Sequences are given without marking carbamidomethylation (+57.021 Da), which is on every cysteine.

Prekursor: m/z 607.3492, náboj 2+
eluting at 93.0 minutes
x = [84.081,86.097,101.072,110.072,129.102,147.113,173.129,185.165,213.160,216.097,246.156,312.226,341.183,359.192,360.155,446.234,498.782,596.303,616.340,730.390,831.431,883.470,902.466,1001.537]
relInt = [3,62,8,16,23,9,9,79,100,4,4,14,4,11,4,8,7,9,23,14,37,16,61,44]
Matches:
* VLVATNGIAEAR: 0.99
Modified residues: none; Formula: C52H92N16O17; Calculated monoisotopic mass: 1212.6826 Da; Error: +1.0 ppm; Bonds covered: 7 of 11; Protein: Multidrug efflux RND membrane fusion protein MexC (mexC, Q88J32); Location: 318-329; Protein's organism: Pseudomonas putida
Peak labels:
213.16: b2
185.17: a2
86.10: immonium L/I
902.47: y9
1001.54: y10
831.43: y8
616.34: y6
730.39: y7
312.23: b3
446.23: y4
216.10: internal TN
246.16: y2

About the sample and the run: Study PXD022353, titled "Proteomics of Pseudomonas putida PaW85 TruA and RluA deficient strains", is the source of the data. This sample is of Pseudomonas putida KT2440 origin. Experimental condition: strain: PaW85 (KT2440 isogenic); material: whole cells; genotype: rluA deletion; medium: M9 glucose + casamino acids; time: mid-log phase. Digestion enzyme: trypsin. What were the spectra measured on? LTQ Orbitrap XL.